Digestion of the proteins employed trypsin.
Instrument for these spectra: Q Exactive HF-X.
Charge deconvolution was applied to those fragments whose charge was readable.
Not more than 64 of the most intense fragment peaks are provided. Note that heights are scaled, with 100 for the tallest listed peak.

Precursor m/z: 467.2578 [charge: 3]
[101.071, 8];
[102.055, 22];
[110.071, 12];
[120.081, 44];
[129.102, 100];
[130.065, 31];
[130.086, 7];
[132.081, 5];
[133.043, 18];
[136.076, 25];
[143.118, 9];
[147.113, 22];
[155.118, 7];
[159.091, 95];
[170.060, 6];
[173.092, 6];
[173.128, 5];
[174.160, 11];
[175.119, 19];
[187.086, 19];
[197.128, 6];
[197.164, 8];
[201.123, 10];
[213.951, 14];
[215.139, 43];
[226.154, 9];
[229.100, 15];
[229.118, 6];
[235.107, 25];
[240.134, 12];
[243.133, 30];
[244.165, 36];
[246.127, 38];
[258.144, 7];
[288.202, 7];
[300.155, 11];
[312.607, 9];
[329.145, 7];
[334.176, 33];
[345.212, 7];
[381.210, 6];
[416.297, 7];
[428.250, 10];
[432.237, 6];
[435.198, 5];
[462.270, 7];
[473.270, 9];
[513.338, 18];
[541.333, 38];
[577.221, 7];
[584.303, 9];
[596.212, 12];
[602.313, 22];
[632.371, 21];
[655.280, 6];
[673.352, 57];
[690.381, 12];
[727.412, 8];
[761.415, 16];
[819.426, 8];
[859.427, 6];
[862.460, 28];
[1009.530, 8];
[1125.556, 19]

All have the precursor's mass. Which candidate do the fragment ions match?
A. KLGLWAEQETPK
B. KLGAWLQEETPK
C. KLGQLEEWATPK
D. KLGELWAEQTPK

Choice D (KLGELWAEQTPK).

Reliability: 0.99
Peak annotations:
* 147.113 = y1+
* 244.165 = y2+
* 345.212 = y3+
* 473.270 = y4+
* 602.313 = y5+
* 673.352 = y6+
* 859.427 = y7+
* 428.250 = b4+
* 541.333 = b5+
* 727.412 = b6+
* 129.102 = y1-H2O+
* 130.086 = y1-NH3+
* 226.154 = y2-H2O+
* 584.303 = y5-H2O+
* 513.338 = a5+
* 300.155 = internal-LGE
* 329.145 = internal-AEQ
* 101.071 = imm. Q
* 102.055 = imm. E
* 159.091 = imm. W